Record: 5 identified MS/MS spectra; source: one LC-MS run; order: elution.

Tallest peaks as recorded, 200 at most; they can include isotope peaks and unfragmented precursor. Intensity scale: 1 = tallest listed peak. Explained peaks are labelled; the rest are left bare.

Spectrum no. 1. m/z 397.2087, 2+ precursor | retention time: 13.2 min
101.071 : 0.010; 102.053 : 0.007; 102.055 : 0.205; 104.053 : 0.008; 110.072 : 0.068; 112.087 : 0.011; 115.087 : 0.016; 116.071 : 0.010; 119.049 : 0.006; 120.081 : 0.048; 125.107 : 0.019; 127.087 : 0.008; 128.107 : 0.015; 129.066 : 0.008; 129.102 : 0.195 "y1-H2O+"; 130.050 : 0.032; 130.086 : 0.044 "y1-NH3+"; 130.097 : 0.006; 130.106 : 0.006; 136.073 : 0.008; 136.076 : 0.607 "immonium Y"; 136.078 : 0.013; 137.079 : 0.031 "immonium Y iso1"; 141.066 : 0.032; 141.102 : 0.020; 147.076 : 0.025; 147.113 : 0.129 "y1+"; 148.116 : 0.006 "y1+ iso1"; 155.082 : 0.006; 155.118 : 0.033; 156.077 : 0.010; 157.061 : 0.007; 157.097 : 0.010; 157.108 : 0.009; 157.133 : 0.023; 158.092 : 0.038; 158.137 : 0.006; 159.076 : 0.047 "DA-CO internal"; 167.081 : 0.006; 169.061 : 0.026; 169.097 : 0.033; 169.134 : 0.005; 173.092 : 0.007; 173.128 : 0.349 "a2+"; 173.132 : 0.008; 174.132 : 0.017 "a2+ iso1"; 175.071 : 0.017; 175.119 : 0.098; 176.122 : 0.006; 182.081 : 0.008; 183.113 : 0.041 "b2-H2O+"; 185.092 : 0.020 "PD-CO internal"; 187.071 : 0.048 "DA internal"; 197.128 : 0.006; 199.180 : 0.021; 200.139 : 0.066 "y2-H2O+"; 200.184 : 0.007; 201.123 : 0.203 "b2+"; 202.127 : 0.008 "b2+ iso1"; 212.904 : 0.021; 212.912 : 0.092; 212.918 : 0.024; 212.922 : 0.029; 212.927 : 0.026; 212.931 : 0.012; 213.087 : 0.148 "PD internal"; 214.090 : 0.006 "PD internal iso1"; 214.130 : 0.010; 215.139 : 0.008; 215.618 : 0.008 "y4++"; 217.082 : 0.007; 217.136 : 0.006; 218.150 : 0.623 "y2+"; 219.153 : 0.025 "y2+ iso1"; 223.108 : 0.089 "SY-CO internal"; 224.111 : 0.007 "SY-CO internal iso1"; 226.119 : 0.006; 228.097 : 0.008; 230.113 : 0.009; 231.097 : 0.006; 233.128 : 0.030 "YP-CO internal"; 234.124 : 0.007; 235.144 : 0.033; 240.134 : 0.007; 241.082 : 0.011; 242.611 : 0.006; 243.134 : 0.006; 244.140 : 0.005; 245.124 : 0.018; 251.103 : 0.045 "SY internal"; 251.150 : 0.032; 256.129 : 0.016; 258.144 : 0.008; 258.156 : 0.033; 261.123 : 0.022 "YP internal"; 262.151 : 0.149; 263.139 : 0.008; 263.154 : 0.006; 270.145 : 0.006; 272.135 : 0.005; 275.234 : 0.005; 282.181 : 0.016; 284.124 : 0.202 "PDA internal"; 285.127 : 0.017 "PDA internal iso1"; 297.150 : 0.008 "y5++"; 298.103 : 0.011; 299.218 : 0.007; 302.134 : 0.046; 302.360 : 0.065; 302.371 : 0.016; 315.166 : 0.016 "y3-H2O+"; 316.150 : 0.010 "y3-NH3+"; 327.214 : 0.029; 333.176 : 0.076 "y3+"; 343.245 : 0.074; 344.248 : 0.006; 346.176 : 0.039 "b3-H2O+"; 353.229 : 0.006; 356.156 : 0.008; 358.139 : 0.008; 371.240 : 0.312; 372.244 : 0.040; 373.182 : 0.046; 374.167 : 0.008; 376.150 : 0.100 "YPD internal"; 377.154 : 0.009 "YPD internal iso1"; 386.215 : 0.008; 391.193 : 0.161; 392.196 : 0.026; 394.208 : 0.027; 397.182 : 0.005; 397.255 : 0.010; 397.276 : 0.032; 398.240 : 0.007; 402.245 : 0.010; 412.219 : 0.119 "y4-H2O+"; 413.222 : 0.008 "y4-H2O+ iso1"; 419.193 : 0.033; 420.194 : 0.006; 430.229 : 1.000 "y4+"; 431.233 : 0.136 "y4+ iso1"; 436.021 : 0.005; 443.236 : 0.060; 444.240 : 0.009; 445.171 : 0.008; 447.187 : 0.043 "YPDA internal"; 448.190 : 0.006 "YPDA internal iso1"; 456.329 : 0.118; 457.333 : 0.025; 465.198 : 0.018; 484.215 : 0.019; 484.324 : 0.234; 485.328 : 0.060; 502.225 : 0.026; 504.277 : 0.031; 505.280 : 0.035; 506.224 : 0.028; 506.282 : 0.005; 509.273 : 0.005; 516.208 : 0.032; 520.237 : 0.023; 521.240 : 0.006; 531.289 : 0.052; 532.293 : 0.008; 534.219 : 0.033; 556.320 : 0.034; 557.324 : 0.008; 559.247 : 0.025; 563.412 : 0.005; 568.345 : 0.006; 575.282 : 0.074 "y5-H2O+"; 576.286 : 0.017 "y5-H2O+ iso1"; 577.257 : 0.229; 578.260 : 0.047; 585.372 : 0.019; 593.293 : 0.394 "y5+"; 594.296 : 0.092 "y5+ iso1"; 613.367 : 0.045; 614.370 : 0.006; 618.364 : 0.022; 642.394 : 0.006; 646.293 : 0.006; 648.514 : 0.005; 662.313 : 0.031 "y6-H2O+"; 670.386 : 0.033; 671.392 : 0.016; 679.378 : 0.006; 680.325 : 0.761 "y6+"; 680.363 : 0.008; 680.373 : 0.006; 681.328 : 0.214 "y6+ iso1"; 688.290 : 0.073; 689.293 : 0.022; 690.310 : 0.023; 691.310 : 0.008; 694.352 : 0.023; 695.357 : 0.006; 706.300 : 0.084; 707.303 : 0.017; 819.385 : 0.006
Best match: ISYPDAK
Match probability: 98%
Elemental formula: C36H56N8O12
Error: +1.4 ppm

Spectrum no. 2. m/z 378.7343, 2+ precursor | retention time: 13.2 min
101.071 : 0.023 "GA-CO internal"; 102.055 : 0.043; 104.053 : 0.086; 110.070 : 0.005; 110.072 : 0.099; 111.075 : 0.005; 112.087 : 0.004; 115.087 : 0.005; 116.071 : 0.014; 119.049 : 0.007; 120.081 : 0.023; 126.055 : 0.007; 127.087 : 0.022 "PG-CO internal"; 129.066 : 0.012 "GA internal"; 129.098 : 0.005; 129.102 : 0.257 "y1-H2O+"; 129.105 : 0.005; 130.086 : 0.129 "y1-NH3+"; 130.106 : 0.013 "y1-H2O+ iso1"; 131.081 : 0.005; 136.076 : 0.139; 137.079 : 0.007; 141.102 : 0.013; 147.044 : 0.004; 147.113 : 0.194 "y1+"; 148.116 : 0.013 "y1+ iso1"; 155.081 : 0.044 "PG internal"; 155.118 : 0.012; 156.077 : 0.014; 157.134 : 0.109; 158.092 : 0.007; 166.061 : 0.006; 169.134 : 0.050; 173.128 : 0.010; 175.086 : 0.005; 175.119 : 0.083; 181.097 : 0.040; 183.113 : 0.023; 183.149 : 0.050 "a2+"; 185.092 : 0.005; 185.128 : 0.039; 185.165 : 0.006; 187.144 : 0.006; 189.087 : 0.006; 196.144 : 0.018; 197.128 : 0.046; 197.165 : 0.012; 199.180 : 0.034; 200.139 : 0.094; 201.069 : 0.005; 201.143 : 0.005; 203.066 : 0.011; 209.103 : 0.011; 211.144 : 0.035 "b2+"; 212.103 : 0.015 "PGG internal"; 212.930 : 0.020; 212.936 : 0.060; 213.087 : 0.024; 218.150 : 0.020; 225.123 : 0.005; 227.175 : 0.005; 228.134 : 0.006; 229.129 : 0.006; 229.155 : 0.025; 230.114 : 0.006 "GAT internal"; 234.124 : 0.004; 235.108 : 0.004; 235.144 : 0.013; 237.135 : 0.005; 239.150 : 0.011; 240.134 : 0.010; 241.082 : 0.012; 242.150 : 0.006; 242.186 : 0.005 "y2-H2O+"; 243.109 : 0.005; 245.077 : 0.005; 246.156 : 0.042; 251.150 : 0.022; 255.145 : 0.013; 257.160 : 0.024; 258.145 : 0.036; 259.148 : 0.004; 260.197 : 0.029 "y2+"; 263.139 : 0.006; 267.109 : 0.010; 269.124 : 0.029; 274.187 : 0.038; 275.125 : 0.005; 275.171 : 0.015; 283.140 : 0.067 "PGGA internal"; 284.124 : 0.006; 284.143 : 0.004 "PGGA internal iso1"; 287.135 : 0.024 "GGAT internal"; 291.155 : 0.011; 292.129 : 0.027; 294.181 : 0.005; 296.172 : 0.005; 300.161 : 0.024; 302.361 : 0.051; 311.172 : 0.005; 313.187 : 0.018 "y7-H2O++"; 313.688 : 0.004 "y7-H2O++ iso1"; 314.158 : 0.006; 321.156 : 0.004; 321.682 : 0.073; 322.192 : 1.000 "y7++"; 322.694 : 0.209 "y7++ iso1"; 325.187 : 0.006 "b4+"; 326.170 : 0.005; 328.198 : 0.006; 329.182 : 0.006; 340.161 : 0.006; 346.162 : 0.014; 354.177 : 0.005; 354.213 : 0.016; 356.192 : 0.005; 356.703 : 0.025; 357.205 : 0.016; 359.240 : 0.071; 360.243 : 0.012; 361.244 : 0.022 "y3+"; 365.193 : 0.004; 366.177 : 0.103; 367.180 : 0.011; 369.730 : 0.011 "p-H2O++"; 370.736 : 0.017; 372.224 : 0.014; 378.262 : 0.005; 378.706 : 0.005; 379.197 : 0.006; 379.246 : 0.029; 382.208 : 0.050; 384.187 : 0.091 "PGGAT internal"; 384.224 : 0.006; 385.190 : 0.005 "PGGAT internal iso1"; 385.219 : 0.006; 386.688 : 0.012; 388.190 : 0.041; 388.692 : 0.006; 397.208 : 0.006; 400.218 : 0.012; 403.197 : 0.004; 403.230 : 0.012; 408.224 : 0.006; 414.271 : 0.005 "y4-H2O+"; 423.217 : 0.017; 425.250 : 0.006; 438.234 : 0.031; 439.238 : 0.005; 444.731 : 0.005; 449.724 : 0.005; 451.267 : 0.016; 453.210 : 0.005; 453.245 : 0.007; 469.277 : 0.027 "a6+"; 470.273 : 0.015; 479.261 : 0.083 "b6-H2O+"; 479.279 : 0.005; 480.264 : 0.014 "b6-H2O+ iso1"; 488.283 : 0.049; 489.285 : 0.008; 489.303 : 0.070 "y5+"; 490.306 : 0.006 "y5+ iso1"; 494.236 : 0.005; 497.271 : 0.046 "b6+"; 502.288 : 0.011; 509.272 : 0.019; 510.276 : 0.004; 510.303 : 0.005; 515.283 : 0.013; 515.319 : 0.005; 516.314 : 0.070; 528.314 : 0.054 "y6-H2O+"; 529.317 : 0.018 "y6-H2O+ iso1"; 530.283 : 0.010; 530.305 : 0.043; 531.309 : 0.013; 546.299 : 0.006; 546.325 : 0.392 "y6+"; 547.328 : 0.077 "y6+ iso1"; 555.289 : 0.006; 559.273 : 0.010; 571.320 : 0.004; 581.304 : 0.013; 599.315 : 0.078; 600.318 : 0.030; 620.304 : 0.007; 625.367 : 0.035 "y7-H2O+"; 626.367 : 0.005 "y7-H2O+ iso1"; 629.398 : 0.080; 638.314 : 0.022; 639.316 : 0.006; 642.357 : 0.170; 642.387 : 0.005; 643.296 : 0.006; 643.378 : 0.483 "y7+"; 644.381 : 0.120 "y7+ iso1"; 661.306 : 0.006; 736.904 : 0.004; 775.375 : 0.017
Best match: IPGGATIK
Match probability: 90%
Elemental formula: C34H61N9O10
Error: -0.1 ppm

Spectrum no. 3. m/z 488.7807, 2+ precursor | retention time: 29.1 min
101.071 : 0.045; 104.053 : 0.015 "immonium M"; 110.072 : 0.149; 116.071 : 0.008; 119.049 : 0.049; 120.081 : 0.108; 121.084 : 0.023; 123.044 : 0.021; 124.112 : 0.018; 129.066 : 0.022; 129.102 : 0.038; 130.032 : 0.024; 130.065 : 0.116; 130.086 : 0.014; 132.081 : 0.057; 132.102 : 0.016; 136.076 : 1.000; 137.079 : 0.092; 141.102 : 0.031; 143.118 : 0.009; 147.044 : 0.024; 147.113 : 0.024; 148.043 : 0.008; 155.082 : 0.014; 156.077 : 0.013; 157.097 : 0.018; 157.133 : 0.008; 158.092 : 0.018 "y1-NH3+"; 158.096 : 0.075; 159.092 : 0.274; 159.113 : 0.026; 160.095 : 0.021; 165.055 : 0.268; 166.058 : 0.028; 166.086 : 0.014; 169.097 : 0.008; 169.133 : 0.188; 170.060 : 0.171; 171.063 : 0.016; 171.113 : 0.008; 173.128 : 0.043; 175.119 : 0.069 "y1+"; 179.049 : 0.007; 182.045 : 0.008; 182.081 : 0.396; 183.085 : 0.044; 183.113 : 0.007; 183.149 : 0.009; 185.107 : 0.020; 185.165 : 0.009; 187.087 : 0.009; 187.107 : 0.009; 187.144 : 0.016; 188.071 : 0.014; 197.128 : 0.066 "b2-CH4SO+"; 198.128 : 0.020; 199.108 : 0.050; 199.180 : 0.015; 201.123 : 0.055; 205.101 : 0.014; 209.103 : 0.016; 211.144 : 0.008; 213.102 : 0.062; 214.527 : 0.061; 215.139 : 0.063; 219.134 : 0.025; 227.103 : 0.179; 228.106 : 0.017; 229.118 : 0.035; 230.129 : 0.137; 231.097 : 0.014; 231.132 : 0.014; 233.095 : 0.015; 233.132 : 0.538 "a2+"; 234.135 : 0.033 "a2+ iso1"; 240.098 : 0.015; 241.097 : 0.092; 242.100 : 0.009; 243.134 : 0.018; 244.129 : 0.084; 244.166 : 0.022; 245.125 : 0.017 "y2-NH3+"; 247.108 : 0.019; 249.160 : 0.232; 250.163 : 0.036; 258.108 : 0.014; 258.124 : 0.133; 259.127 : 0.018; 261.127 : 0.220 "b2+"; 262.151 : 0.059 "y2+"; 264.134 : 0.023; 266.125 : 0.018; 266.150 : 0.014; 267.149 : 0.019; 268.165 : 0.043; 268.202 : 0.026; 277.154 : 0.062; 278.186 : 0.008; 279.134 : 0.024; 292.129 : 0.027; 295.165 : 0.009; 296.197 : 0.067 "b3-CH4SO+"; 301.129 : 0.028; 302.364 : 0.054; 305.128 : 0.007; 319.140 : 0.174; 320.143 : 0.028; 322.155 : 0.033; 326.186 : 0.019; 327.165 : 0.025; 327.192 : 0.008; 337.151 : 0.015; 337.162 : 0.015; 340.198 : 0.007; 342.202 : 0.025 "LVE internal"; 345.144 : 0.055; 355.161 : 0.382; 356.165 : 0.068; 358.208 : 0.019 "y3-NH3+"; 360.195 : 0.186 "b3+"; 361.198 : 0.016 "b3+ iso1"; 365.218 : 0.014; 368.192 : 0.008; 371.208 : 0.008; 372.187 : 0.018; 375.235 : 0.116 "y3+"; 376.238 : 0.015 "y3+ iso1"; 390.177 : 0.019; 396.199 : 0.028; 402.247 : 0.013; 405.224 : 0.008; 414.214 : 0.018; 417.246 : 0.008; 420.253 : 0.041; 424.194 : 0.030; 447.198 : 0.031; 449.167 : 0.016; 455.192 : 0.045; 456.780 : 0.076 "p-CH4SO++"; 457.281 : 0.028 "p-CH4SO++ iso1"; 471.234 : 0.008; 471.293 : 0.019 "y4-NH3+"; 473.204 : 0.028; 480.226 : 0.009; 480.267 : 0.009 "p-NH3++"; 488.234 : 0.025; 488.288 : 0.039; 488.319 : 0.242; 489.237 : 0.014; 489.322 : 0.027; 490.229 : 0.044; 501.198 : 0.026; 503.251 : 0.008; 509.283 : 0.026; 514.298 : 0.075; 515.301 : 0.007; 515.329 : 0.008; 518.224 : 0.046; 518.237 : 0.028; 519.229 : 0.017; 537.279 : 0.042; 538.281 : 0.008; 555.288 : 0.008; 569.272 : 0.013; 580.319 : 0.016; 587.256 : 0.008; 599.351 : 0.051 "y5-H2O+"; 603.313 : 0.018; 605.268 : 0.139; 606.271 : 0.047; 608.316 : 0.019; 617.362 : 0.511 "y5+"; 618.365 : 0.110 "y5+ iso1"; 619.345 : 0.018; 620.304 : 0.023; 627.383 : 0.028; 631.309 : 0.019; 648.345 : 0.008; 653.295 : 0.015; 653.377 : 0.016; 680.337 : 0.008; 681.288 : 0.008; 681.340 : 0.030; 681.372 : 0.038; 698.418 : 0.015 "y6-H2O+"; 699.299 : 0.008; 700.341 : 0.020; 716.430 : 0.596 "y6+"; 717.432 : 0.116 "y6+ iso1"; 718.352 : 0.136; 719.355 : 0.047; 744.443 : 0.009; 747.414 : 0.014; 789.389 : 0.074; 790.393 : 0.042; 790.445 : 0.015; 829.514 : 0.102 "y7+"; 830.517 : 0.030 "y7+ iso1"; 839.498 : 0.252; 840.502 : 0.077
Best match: M[+15.9949]LVELLSR
Match probability: 85%
Elemental formula: C42H77N11O13S
Error: +4.6 ppm

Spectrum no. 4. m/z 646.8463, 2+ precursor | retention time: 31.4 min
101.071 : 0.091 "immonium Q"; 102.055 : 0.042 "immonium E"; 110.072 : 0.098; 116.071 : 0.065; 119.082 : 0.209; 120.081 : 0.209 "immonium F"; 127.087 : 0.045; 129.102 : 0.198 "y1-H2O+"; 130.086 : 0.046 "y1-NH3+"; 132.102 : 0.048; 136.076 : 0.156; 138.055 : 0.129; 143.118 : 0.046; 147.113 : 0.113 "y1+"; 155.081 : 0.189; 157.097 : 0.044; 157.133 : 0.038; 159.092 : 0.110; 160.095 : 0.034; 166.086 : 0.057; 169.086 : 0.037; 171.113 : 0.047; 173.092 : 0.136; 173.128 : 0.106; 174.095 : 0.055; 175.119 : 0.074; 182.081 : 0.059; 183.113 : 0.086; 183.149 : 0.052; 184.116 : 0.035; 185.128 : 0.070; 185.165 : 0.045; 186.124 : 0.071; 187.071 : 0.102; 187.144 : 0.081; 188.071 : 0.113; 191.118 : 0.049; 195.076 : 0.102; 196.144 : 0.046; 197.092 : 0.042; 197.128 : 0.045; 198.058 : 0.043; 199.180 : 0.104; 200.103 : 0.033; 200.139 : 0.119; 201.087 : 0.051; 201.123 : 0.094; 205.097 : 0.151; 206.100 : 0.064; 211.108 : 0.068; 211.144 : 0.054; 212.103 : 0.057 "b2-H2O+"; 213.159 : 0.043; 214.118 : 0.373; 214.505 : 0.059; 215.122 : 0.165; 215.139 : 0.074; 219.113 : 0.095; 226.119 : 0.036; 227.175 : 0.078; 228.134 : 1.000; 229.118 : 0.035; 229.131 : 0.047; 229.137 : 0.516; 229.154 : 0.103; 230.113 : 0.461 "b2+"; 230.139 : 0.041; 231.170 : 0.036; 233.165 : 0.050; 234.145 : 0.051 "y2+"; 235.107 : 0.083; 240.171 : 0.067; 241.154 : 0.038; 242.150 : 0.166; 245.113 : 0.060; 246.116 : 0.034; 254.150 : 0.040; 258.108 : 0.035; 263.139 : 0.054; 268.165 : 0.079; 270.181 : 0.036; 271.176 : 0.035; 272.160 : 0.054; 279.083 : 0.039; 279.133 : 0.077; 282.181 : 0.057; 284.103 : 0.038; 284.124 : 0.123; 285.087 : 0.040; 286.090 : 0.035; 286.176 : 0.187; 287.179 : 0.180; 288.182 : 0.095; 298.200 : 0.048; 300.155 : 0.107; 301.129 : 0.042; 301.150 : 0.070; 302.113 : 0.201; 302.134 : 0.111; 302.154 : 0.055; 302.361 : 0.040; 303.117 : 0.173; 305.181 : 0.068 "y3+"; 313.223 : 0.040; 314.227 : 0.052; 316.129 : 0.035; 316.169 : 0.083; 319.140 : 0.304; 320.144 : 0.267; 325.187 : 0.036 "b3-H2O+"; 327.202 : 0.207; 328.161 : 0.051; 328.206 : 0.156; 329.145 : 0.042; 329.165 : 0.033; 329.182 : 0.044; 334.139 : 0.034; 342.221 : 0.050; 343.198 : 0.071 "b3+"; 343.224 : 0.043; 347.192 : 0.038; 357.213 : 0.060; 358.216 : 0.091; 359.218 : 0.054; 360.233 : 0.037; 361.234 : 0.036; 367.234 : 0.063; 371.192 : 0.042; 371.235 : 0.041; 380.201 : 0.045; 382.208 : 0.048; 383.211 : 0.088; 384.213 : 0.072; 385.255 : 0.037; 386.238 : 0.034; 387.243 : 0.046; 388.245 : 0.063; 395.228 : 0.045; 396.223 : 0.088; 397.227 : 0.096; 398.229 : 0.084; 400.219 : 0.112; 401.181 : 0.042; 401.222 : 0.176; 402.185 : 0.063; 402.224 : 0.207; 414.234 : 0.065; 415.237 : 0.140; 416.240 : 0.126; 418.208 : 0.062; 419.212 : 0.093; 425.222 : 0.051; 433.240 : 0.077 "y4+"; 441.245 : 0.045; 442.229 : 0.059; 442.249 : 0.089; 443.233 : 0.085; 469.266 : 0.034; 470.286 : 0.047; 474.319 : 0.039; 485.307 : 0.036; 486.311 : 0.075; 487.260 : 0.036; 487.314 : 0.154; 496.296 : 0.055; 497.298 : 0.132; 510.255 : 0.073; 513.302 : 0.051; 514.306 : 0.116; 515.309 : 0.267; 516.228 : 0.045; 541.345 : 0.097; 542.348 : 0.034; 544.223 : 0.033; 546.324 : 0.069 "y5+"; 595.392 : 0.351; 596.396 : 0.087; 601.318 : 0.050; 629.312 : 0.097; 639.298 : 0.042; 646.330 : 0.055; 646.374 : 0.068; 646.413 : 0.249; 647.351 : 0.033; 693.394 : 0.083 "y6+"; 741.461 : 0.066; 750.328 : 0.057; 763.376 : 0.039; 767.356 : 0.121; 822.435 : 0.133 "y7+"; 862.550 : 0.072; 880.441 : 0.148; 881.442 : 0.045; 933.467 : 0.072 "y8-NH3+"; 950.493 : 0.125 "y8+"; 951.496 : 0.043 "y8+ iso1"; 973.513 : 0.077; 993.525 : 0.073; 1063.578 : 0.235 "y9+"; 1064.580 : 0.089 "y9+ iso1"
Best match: TQLQEFLQASK
Match probability: 99%
Elemental formula: C57H93N15O19
Error: +0.6 ppm
Source protein: Ribonuclease 3 (rnc, Q5ZUD5)
Protein's organism: Legionella pneumophila

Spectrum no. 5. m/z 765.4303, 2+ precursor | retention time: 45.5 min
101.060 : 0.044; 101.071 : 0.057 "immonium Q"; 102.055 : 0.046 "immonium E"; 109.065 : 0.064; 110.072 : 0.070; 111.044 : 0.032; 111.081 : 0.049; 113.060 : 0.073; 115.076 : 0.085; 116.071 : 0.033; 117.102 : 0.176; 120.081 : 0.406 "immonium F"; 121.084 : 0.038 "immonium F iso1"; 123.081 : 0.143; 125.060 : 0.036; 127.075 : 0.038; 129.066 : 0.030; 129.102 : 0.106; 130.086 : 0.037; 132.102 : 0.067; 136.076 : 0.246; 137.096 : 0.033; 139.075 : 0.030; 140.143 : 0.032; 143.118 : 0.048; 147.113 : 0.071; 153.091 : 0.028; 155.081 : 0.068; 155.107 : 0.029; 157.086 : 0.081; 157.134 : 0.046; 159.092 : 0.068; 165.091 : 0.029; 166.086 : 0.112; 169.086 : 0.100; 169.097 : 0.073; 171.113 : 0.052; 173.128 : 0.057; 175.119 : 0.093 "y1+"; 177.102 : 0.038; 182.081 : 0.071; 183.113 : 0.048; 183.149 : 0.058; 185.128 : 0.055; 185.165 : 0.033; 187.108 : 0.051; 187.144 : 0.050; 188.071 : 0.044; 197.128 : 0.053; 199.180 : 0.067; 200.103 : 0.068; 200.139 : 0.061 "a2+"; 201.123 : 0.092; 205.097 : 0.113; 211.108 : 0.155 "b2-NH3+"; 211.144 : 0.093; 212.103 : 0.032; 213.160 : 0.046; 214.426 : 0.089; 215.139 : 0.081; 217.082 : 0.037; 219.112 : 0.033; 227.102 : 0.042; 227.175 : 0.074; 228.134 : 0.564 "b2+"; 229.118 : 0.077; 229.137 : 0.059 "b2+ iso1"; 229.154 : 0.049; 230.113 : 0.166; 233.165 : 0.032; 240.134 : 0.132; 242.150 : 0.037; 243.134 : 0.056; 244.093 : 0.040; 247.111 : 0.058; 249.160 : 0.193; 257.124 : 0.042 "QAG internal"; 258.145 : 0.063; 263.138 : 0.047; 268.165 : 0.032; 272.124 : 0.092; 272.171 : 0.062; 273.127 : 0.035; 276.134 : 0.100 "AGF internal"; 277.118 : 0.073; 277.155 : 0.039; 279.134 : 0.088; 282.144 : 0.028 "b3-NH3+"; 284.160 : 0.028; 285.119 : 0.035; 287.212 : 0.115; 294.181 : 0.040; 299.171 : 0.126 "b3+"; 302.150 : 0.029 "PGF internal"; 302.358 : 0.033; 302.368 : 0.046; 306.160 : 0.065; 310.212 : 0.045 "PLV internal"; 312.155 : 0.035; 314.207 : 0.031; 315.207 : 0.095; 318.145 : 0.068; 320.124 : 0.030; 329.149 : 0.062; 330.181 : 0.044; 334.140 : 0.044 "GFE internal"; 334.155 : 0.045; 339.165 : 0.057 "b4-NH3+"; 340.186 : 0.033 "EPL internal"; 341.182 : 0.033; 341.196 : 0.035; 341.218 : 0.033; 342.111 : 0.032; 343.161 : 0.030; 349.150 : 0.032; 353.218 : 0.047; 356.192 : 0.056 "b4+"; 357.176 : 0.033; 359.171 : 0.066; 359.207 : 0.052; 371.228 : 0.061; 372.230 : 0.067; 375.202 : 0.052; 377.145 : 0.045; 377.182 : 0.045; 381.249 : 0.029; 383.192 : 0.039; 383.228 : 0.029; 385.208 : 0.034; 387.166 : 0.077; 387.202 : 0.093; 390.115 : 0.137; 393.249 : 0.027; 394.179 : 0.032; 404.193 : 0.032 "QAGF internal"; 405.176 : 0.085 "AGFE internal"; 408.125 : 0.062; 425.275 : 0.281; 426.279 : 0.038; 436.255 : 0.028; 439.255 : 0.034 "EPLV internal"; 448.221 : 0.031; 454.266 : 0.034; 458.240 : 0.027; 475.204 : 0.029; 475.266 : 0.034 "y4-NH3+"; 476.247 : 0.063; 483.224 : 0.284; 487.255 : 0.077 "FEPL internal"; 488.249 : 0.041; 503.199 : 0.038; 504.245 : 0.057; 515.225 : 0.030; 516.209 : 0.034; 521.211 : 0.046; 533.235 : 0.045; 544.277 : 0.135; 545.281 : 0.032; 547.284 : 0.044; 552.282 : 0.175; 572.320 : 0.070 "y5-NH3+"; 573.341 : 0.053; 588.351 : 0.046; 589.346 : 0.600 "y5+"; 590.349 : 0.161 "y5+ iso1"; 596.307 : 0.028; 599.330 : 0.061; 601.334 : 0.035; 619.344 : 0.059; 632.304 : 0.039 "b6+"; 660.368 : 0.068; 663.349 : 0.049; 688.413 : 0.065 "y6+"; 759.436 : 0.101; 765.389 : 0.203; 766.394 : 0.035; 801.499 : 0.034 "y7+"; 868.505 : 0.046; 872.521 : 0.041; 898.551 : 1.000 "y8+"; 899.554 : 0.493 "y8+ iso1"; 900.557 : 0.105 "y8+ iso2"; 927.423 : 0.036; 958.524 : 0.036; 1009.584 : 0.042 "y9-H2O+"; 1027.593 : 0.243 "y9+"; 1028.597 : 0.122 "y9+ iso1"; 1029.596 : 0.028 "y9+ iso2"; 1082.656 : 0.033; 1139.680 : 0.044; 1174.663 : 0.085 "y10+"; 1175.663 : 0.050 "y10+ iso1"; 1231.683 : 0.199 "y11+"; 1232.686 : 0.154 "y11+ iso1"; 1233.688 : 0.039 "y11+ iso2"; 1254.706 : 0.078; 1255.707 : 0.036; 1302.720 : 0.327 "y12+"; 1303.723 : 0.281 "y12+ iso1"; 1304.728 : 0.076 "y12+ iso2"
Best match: VQAGFEPLVPGFIR
Match probability: 98%
Elemental formula: C73H112N18O18
Error: +3.8 ppm
Source protein: Acetylornithine aminotransferase (argD, A0A128W6D8)
Protein's organism: Legionella pneumophila

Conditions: The specimen is from Legionella pneumophila. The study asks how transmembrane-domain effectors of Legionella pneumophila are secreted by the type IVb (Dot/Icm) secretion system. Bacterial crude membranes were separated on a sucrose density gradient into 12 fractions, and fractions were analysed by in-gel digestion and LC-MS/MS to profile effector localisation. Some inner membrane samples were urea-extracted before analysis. The protease here was trypsin. Data were collected with HCD fragmentation on Q Exactive.